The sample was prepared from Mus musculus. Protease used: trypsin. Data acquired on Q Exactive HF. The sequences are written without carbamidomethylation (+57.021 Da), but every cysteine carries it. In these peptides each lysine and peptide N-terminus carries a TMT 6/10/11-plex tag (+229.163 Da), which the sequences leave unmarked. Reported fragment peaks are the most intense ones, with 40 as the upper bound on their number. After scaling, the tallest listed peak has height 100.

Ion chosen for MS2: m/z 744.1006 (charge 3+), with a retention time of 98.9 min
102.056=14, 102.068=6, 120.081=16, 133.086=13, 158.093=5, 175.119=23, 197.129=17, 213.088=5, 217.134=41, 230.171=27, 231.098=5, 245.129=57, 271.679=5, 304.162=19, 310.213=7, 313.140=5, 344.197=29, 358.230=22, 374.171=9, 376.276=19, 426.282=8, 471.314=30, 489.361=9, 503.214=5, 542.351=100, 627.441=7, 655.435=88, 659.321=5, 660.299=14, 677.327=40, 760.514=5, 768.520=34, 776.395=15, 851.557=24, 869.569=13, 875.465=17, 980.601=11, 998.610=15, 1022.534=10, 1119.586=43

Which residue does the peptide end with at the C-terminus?
That is arginine (R).

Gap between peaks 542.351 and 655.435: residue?
The gap is 113.084, which matches leucine or isoleucine (L/I), residue mass 113.084.

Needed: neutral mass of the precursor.
Result 2229.280 Da; calc: (m/z − 1.00728) × 3.

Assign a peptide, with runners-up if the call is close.
QLAILTELPFVVPFEER - 0.99

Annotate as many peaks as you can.
542.351  b3
655.435  b4
245.129  int PF
1119.586  y9
217.134  int PF-28
677.327  y5
768.520  b5
471.314  b2
344.197  int PFV
230.171  intact tag
851.557  b6-18
175.119  y1
358.230  b1
304.162  y2
197.129  int VP
875.465  y7
120.081  F immonium
998.610  b7
776.395  y6
660.299  y5-17
102.056  E immonium
869.569  b6
980.601  b7-18
1022.534  y8
374.171  int PFE
627.441  a4
213.088  int TE-18
158.093  y1-17
231.098  int TE
659.321  y5-18
503.214  int PFEE

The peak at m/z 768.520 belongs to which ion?
The peak at m/z 768.520 is assigned to b5, which represents the first 5 residues (QLAIL), charge 1+.

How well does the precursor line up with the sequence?
Taking 744.0943 as the calculated m/z, the error equals +8.4 ppm.